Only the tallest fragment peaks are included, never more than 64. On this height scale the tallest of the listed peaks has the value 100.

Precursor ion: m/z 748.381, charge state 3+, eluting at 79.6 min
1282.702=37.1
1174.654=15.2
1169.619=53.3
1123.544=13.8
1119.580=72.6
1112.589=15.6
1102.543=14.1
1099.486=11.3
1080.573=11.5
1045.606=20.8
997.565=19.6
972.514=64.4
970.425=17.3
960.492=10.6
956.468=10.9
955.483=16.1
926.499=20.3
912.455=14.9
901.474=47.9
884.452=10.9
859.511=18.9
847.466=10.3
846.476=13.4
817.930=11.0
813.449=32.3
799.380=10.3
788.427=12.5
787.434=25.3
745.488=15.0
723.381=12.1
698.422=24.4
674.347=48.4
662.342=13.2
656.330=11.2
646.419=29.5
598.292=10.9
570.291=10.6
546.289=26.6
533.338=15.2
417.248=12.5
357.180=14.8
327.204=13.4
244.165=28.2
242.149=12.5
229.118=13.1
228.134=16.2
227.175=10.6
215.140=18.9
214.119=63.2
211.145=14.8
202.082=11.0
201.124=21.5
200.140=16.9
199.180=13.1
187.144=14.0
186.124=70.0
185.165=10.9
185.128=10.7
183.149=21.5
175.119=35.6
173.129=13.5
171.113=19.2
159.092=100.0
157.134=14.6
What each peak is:
159.092 → immonium W
242.149 → b2
533.338 → y5
598.292 → b6
646.419 → y6
745.488 → y7
859.511 → y8
970.425 → b10
1045.606 → y9
1174.654 → y10
Sequence: LQGPMAN(+0.98)GEAVEWNVLTATLK, more likely than not
Precursor neutral mass: 2242.121 Da

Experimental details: Biological source: Maribacter sp. MAR_2009_72. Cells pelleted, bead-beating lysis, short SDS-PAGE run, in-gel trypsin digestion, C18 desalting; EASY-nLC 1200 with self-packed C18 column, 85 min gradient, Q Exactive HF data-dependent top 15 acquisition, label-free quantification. Conditions of this sample: strain: MAR_2009_72 (DSM 29384); material: cells; medium: HaHa_100V with 0.3 g/L casamino acids; treatment: galactose; dose: 2 g/L; time: harvest at OD600 0.25. Proteins were proteolysed with trypsin. Instrument and fragmentation method: Q Exactive HF, HCD.